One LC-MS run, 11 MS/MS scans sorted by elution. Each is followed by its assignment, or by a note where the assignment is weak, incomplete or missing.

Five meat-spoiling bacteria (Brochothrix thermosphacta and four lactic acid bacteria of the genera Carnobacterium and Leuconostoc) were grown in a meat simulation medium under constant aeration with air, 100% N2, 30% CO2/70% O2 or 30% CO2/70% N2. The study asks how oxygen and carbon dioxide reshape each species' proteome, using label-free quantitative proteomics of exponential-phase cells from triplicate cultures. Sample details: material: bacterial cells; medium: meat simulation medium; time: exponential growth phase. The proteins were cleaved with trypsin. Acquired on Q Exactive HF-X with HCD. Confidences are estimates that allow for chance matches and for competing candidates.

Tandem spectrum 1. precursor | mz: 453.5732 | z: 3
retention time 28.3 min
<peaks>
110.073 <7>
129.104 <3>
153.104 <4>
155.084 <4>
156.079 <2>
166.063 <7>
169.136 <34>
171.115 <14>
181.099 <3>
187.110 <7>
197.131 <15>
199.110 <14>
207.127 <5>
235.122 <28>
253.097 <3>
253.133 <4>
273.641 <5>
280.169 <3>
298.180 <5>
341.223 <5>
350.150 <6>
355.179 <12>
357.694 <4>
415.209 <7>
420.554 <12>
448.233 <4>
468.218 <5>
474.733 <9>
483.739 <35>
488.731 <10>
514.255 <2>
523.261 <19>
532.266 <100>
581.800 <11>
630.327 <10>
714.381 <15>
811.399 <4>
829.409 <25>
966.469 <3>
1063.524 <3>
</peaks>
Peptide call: unidentified

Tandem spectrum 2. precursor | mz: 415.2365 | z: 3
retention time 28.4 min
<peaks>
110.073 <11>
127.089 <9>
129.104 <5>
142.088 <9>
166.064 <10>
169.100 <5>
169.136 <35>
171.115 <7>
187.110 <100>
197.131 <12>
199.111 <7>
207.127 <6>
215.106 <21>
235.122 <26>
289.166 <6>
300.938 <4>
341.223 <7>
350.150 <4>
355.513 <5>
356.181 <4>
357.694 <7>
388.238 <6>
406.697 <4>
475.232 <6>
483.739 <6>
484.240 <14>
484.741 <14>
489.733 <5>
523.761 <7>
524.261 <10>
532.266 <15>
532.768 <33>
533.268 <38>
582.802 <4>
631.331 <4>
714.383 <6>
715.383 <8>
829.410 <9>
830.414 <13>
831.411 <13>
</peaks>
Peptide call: unassigned

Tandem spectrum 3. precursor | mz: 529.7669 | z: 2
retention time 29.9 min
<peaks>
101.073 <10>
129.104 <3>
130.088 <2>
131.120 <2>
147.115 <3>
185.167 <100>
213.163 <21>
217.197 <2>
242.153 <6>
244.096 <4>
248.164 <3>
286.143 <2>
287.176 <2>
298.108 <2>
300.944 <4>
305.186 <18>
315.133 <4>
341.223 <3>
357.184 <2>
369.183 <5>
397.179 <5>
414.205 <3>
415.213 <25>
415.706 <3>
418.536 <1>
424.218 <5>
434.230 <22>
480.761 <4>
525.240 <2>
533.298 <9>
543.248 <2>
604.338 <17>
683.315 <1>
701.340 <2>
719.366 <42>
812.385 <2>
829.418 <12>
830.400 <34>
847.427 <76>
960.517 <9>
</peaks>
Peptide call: [-17.0265]-QDLWEAVSK, 30%
Interpreted peaks: 719.37 [y6]; 533.30 [y5]; 147.12 [y1]; 130.09 [y1-NH3]

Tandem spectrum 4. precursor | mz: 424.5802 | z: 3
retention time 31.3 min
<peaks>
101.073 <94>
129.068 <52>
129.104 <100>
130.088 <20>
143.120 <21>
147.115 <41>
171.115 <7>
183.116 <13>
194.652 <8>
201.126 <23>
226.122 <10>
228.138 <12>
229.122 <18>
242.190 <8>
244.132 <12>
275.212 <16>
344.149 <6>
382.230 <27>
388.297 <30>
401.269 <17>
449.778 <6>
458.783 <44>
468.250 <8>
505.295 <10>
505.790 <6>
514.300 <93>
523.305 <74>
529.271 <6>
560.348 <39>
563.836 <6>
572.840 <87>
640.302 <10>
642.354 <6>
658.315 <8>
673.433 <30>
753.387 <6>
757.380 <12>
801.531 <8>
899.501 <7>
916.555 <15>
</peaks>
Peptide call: unknown

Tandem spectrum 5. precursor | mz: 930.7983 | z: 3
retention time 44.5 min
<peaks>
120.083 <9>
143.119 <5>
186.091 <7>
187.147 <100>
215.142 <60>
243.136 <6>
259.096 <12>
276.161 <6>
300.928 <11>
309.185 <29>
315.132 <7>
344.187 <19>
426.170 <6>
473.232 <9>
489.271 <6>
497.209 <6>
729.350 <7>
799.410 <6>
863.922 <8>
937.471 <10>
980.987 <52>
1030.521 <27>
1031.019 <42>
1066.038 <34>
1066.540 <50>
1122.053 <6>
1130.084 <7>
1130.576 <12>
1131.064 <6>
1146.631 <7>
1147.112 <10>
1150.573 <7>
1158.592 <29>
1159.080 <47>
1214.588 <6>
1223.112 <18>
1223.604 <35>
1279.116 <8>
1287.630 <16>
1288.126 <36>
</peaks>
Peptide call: unknown

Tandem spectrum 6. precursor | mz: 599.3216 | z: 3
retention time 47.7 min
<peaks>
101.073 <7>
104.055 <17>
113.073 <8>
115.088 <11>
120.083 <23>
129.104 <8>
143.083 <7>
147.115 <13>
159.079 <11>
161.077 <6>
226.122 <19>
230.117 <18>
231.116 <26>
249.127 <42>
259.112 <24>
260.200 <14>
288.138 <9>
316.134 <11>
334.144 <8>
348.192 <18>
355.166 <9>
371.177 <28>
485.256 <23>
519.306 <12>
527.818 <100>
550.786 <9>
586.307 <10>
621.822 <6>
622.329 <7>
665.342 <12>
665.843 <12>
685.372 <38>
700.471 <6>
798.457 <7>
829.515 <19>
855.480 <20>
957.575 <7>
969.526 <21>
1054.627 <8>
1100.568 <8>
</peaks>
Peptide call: SGQFGLVFQKDEELAK, 50%
Interpreted peaks: 120.08 [Imm-F]; 147.12 [y1]

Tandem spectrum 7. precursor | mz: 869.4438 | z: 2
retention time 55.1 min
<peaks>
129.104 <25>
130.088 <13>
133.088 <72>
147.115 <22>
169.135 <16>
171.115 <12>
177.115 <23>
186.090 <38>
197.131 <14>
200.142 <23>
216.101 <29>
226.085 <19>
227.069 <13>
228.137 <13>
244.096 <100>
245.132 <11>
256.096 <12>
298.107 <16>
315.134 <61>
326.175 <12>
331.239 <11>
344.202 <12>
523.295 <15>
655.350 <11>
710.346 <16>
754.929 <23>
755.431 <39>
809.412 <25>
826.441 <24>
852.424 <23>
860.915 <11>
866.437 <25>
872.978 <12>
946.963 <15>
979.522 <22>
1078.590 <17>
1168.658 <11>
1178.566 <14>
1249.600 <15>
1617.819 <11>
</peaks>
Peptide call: no confident match

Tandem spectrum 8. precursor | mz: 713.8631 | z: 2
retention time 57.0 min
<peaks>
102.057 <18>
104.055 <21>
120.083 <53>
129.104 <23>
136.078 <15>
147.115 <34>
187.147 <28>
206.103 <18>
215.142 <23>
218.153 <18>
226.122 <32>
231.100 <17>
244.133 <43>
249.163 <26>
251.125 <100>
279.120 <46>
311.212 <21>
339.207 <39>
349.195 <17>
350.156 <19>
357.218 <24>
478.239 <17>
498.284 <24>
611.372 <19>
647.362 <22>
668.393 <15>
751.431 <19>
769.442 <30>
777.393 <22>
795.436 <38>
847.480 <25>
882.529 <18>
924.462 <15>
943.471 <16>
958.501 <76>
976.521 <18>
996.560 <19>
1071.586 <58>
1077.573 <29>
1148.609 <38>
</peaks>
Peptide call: unknown

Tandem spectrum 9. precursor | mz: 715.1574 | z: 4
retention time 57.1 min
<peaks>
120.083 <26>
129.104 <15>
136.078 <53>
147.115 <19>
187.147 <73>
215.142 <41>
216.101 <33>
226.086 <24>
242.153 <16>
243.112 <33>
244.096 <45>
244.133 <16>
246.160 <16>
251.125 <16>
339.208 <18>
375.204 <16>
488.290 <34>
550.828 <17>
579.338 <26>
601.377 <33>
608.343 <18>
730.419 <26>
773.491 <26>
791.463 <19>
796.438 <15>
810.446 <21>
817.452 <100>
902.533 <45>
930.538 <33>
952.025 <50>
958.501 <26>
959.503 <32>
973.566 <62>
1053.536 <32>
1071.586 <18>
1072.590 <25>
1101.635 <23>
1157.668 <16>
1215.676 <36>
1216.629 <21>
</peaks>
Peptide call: none found

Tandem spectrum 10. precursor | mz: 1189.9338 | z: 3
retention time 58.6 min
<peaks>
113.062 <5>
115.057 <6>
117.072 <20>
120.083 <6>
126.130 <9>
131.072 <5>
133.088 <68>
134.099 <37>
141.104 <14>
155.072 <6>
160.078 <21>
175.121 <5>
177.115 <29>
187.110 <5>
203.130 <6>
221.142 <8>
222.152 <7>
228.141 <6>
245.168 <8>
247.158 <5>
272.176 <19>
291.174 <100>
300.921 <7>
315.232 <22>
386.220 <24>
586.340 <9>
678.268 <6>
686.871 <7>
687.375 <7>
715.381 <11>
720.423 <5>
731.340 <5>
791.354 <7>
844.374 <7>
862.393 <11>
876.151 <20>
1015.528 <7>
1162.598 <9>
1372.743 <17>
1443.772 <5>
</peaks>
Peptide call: unknown

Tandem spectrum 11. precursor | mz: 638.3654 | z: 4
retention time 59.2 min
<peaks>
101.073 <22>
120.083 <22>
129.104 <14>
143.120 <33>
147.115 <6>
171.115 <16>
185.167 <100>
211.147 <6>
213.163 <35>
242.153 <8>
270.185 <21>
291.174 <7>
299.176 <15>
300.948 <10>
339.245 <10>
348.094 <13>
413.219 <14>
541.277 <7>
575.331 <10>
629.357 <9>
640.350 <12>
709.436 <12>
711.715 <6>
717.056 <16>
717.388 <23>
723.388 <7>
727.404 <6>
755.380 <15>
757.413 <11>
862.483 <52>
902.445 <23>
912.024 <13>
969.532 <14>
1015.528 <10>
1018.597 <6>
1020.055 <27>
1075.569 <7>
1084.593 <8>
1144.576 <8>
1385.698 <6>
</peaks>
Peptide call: none found